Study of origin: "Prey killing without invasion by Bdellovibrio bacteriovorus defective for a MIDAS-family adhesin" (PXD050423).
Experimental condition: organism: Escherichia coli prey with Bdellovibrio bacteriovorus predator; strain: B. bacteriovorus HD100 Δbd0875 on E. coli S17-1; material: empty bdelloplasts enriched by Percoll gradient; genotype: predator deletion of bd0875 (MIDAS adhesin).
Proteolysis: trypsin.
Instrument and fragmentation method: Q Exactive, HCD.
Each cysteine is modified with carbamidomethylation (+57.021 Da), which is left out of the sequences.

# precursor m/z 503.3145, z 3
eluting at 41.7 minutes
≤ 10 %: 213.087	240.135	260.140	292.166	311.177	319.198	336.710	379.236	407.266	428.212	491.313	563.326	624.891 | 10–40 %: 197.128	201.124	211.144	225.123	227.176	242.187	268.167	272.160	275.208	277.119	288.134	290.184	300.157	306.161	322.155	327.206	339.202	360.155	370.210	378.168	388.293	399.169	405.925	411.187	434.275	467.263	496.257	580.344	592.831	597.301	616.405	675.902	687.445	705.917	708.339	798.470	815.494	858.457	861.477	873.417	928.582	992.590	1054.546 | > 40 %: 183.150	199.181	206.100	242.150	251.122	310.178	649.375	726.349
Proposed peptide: LQQPLLQAIDLKK [near certain]
Mods: none | Calculated monoisotopic mass: 1506.9134 Da | Mass error: +5.5 ppm | Bonds covered: 9 of 12 | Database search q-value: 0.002 | Termini: one end was not made by the enzyme
Labelled peaks: b2 242.150, y6 687.445, y3 388.293, b3 370.210, b2-NH3 225.123, y2 275.208, y8 928.582, y7-NH3 798.470, y7 815.494, y5 616.405, b5 580.344, b4 467.263, y11-H2O 2+ 624.891, b5-NH3 563.326